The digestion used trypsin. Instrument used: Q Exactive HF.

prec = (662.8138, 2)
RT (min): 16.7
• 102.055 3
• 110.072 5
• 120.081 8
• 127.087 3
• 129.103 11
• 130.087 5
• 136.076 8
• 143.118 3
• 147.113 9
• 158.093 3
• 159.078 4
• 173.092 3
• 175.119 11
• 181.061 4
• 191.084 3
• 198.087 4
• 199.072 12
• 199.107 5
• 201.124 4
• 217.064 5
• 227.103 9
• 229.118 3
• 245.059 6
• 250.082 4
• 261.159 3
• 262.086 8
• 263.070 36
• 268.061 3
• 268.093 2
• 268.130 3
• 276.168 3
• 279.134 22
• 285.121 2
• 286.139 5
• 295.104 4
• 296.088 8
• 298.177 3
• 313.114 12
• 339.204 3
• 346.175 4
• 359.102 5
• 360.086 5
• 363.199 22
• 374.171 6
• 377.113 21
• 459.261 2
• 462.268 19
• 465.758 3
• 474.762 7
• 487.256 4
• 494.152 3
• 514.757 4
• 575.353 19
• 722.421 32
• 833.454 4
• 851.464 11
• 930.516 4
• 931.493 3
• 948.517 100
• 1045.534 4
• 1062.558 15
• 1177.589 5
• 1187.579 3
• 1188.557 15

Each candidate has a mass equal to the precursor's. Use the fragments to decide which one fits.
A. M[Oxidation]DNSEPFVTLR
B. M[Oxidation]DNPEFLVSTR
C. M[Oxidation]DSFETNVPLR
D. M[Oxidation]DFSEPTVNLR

Candidate B.

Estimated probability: 0.99
Labelled peaks: y1 at 175.119 | y2 at 276.168 | y3 at 363.199 | y4 at 462.268 | y5 at 575.353 | y6 at 722.421 | y7 at 851.464 | y8 at 948.517 | y8 2+ at 474.762 | y9 at 1062.558 | y10 at 1177.589 | b2 at 263.070 | b3 at 377.113 | y1-NH3 at 158.093 | y3-NH3 at 346.175 | y7-H2O at 833.454 | y8-NH3 at 931.493 | y8-H2O 2+ at 465.758 | y9-NH3 at 1045.534 | b2-CH4SO at 199.072 | b2-H2O at 245.059 | b3-CH4SO at 313.114 | b3-H2O at 359.102 | b3-NH3 at 360.086 | int. PE-CO at 199.107 | int. PE at 227.103 | int. FL at 261.159 | int. PEF at 374.171 | int. PEFL at 487.256 | immonium E at 102.055 | immonium F at 120.081